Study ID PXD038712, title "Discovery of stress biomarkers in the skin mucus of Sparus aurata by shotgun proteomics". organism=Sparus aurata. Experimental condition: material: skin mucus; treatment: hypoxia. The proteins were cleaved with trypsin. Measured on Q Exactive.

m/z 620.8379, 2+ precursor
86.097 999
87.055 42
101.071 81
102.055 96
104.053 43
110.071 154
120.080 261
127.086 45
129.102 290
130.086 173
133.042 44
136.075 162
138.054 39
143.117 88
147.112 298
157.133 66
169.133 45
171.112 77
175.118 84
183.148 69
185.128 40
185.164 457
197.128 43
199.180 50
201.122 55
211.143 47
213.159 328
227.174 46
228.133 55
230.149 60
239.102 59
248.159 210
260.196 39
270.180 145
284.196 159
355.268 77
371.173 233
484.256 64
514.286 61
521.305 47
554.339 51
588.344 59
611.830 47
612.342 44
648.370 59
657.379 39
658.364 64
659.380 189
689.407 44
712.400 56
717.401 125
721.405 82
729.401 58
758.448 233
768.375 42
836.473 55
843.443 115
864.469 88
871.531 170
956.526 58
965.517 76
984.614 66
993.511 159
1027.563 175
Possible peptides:
1) RNIIGYFETK - very high, 99%
Theoretical neutral mass: 1239.6612 Da | Error: +0.1 ppm | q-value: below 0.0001 | Source protein: Endoplasmic reticulum protein 44 (ERP44, A0A671UG09) | Position in protein: 162-171 | Species: Sparus aurata | Observed mass: 1239.661 Da | Order not shown by the fragments: R1-G5
Annotation:
86.097 999 imm L/I
87.055 42 imm N
101.071 81 ?
102.055 96 imm E
104.053 43 ?
110.071 154 ?
120.080 261 imm F
127.086 45 ?
129.102 290 y1-H2O+
130.086 173 y1-NH3+
133.042 44 ?
136.075 162 imm Y
138.054 39 ?
143.117 88 ?
147.112 298 y1+
157.133 66 ?
169.133 45 ?
171.112 77 ?
175.118 84 ?
183.148 69 ?
185.128 40 ?
185.164 457 ?
197.128 43 ?
199.180 50 ?
201.122 55 ?
211.143 47 ?
213.159 328 ?
227.174 46 ?
228.133 55 ?
230.149 60 y2-H2O+
239.102 59 ?
248.159 210 y2+
260.196 39 ?
270.180 145 ?
284.196 159 ?
355.268 77 ?
371.173 233 ?
484.256 64 ?
514.286 61 ?
521.305 47 ?
554.339 51 b5+
588.344 59 ?
611.830 47 p-H2O++
612.342 44 ?
648.370 59 ?
657.379 39 ?
658.364 64 ?
659.380 189 ?
689.407 44 a6+
712.400 56 ?
717.401 125 b6+
721.405 82 ?
729.401 58 ?
758.448 233 ?
768.375 42 ?
836.473 55 a7+
843.443 115 ?
864.469 88 b7+
871.531 170 ?
956.526 58 ?
965.517 76 a8+
984.614 66 ?
993.511 159 b8+
1027.563 175 ?
Probably mixed in: IVALNAHNFLK (2+, m/z 620.36): b2+ 213.159, y2+ 260.196, b3+ 284.196, y4+ 521.305, y5+ 658.364, y6+ 729.401, y7+ 843.443, y8+ 956.526, y9+ 1027.563